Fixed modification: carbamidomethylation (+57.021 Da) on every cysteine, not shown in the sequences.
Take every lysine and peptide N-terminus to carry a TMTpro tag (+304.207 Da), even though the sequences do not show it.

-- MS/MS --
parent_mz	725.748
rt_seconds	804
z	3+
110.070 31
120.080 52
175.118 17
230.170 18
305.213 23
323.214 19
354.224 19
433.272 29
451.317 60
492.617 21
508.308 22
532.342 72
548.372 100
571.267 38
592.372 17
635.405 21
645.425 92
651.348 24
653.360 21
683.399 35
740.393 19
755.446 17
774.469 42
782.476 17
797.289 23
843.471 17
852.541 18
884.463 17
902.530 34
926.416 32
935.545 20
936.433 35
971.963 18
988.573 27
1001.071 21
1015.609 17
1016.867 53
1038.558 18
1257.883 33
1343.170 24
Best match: QVIEQLSSGFFSPK
Match probability: 99%
Monoisotopic mass: 2174.2233 Da | Explained intensity: 45% | Bond coverage: 10 of 13 | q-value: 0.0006 | Neutral mass: 2174.222 Da
Peak identities:
imm. F: 120.080
tag ion: 305.213
b1: 433.272
y1: 451.317
b2: 532.342
y2: 548.372
y3: 635.405
b3: 645.425
b4: 774.469
y4: 782.476
b5: 902.530
b6: 1015.609

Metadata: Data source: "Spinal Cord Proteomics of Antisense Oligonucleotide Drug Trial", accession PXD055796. Taxon: Homo sapiens. The sample: run type: fraction series; material: spinal cord tissue; extract: high-pH reversed-phase peptide fraction; fraction: 43. The proteins had been digested by trypsin. Fragmentation was carried out by HCD, with Orbitrap Astral as the instrument.